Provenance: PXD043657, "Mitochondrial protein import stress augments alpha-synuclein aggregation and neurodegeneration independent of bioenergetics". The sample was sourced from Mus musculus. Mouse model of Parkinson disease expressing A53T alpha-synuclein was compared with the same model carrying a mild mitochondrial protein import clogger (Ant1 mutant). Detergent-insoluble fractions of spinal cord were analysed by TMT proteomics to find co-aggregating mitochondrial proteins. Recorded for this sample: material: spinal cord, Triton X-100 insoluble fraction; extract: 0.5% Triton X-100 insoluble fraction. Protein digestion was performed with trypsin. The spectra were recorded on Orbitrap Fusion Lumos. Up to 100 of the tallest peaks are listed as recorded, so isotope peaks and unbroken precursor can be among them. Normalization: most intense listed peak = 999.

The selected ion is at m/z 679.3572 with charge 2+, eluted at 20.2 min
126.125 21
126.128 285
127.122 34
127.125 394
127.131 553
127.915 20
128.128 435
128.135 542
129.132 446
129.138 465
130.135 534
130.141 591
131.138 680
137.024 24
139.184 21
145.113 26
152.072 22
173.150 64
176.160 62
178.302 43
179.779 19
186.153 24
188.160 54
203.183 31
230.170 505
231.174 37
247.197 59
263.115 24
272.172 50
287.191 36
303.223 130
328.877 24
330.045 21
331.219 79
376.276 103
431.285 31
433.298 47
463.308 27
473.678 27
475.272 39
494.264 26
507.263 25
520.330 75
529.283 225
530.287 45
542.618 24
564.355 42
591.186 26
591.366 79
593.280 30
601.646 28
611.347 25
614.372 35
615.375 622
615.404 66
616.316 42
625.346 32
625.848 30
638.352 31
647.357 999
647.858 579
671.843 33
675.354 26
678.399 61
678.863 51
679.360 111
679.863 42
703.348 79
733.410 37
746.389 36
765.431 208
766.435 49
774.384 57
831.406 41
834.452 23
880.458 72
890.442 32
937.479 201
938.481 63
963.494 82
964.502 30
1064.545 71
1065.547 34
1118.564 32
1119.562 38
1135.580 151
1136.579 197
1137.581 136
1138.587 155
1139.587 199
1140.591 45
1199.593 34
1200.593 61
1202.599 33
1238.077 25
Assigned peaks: y1 +K[+229.1629] = 376.276, y2 +S = 463.308, y3 +G = 520.330, y4 +A = 591.366, y6 +SS = 765.431, y7 +D = 880.458, b1 +[+229.1629]-T = 331.219, b3 +M[+15.9949]D = 593.280, y8-CH4SO = 963.494, b3-CH4SO = 529.283, b4-CH4SO = 616.316, b5-CH4SO = 703.348, b6-CH4SO = 774.384, b7-CH4SO = 831.406, a1 = 303.223, parent-CH4SO++ = 647.357, parent++ = 679.360, tag ion = 230.170, reporter = 126.125, reporter = 126.128, reporter = 127.122, reporter = 127.125, reporter = 127.131, reporter = 128.128, reporter = 128.135, reporter = 129.132, reporter = 129.138, reporter = 130.135, reporter = 130.141, reporter = 131.138, tag ion isotope = 231.174, b3-CH4SO isotope = 530.287, parent-CH4SO++ isotope = 647.858, parent++ isotope = 679.863, y6 isotope = 766.435, y8-CH4SO isotope = 964.502
Sequence: [+229.1629]-TM[+15.9949]DSSAGSK[+229.1629]
Confidence: 90%
Mods: a TMT 6/10/11-plex tag on the N-terminus, oxidation on M2 and a TMT 6/10/11-plex tag on K9; Molecular formula: C49[13C]8H98N12[15N]2O21S; Calculated monoisotopic mass: 1356.6961 Da; Matched intensity: 71%; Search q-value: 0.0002; From protein: DnaJ homolog subfamily A member 3, mitochondrial (Dnaja3, Q99M87); Organism: Mus musculus; Order not shown by the fragments: none